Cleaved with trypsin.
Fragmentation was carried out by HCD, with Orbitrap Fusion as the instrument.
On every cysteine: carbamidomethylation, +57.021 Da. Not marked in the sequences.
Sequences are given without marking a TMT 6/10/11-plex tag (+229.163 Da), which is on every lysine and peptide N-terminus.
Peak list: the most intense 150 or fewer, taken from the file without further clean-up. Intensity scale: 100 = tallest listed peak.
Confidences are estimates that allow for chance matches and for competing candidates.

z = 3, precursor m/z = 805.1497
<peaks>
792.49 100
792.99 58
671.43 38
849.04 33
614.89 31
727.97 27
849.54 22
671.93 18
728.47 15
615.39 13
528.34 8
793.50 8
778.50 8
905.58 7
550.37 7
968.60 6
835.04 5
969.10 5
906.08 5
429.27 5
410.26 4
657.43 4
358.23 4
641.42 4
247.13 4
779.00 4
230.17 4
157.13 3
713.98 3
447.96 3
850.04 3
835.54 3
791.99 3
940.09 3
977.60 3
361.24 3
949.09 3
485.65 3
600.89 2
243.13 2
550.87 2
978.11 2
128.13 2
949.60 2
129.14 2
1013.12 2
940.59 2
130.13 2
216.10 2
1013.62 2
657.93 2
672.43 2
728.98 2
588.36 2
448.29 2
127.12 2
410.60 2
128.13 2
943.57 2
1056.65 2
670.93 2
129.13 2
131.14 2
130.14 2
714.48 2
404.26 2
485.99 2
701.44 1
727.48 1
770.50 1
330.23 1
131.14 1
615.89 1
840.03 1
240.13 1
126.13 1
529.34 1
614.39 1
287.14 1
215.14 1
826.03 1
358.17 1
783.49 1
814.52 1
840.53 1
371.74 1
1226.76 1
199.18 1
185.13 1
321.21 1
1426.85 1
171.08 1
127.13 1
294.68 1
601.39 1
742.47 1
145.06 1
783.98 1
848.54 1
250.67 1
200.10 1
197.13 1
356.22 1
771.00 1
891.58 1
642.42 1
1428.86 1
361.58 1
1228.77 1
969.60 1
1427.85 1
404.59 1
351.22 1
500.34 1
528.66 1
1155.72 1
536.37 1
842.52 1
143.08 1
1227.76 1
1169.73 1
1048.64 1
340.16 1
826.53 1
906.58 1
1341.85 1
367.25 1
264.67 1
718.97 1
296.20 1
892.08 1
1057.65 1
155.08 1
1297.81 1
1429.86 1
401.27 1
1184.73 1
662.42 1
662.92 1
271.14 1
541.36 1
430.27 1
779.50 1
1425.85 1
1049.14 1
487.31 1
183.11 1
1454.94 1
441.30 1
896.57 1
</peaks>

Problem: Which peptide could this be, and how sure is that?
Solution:
1. QAVITKELIEIISGAAALD [0.99]

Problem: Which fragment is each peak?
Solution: b10^2 (792.49); b10^2 M+1 (792.99); b8^2 (671.43); b11^2 (849.04); b7^2 (614.89); b9^2 (727.97); b11^2 M+1 (849.54); b8^2 M+1 (671.93); b9^2 M+1 (728.47); b7^2 M+1 (615.39); b3 (528.34); b10^2 M+2 (793.50); b12^2 (905.58); b6^2 (550.37); b14-18^2 (968.60); b14-18^2 M+1 (969.10); b12^2 M+1 (906.08); b2 (429.27); b1 (358.23); b4 (641.42); y2 (247.13); tag ion (230.17); AL-28 internal (157.13); b11^2 M+2 (850.04); b13-18^2 (940.09); b14^2 (977.60); b13^2 (949.09); EL internal (243.13); b6^2 M+1 (550.87); b14^2 M+1 (978.11); reporter ion (128.13); b13^2 M+1 (949.60); reporter ion (129.14); b15^2 (1013.12); b13-18^2 M+1 (940.59); reporter ion (130.13); SGA internal (216.10); b15^2 M+1 (1013.62); b8^2 M+2 (672.43); b9^2 M+2 (728.98); TKE internal (588.36); reporter ion (127.12); reporter ion (128.13); reporter ion (129.13); reporter ion (131.14); reporter ion (130.14); a5 (714.48); ITKE internal (701.44); a1 (330.23); reporter ion (131.14); b7^2 M+2 (615.89); b11-18^2 (840.03); reporter ion (126.13); b3 M+1 (529.34); SGAA internal (287.14); IT internal (215.14); b10-18^2 (783.49); b11-18^2 M+1 (840.53); AL internal (185.13); reporter ion (127.13); b5 (742.47); SG internal (145.06); b10-18^2 M+1 (783.98); GAA internal (200.10); IT-18 internal (197.13); ELI internal (356.22); b4 M+1 (642.42); b7 (1228.77); b14-18^2 M+2 (969.60); a3 (500.34); AA internal (143.08); b16^2 (1048.64); b12^2 M+2 (906.58); b8 (1341.85); b9-18^2 (718.97); a2 (401.27); b8-18^2 (662.42); b8-18^2 M+1 (662.92); GAAA internal (271.14); b6-18^2 (541.36); b2 M+1 (430.27); b16^2 M+1 (1049.14); KE internal (487.31); b9 (1454.94); b12-18^2 (896.57)

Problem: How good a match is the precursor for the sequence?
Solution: Calculation gives m/z 805.1488, hence an error of +1.1 ppm.